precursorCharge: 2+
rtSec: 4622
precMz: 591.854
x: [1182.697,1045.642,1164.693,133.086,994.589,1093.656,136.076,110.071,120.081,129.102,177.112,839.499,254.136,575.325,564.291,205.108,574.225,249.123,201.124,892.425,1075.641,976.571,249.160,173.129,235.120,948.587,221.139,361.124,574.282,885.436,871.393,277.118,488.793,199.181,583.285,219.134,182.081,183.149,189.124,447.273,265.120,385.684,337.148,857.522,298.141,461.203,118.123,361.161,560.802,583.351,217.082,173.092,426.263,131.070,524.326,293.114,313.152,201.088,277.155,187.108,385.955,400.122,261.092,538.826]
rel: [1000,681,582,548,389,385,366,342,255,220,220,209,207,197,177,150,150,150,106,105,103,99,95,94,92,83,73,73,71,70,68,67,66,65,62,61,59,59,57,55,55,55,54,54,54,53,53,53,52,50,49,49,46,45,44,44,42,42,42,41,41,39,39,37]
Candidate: HPYRLILTVA
Estimated confidence: high
PTMs: none; Chemical formula: C56H91N15O13; Theoretical neutral mass: 1181.6921 Da; Bond coverage: 5 of 9; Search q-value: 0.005; Species: Homo sapiens; Observed mass: 1181.693 Da; Residues whose order the peaks leave open: Y3-L7
Peak identities:
parent: 1182.697
y9: 1045.642
b8: 994.589
b9: 1093.656
imm. Y: 136.076
imm. H: 110.071
b9-H2O: 1075.641
b8-H2O: 976.571
b2: 235.120
y8: 948.587
b8-H2O^2+: 488.793
y2: 189.124
b7^2+: 447.273

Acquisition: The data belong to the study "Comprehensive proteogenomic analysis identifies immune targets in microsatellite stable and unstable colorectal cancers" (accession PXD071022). In terms of species, the sample is from Homo sapiens. Recorded for this sample: material: primary tumor tissue (large intestine); clinical group: mucinous adenocarcinoma; extract: HLA class I peptides (W6/32 immunoprecipitation). The peptides were not produced by a protease digestion step. The mass spectrometer was Orbitrap Ascend.